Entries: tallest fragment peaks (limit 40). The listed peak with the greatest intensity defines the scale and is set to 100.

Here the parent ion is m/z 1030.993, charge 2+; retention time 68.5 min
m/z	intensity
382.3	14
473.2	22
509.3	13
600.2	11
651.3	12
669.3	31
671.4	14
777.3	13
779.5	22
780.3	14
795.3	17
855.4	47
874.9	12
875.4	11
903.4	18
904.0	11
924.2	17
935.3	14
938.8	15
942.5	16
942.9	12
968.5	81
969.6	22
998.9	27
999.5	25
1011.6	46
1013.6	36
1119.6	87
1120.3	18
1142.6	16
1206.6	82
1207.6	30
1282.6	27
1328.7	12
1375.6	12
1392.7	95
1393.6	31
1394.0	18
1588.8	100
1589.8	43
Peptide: IAAGC[+57.0215]PVWSSPGVQTQM[+15.9949]GAK
Certainty: 99%
Modified residues: carbamidomethylation on C5 and oxidation on M17; Chemical formula: C88H141N25O28S2; Calculated mass: 2059.9819 Da; Share of listed intensity explained: 63%; Bond coverage: 9 of 19; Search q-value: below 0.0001; Protein: DUF6815 domain-containing protein (AB1Y20_007613, A0AB34IVD7); Location: 154-173; Taxon: Prymnesium parvum
Peak identities: y_7+ = 779.5; y_9+ = 935.3; y_11+ = 1119.6; y_12+ = 1206.6; y_13+ = 1392.7; y_15+ = 1588.8; y_16++ = 874.9; y_17++ = 903.4; y_18++ = 938.8; b_5+ = 473.2; b_7+ = 669.3; b_8+ = 855.4; b_9+ = 942.5; b_13+ = 1282.6; y_13-NH3+ = 1375.6; y_6+ or b_7-H2O+ = 651.3; y_7+ 13C = 780.3; y_12+ 13C = 1207.6; y_13+ 13C = 1393.6; y_15+ 13C = 1589.8

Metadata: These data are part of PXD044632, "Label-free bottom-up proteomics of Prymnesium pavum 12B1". The sample material stems from Prymnesium parvum. Experimental condition: strain: 12B1; material: lyophilized cell pellet; extract: tryptic peptides (urea/SDS lysate). The sample was digested using trypsin. Peptides were fragmented with CID and the spectra were recorded on Orbitrap Fusion. The fragment scans are low resolution (about ±0.5 m/z).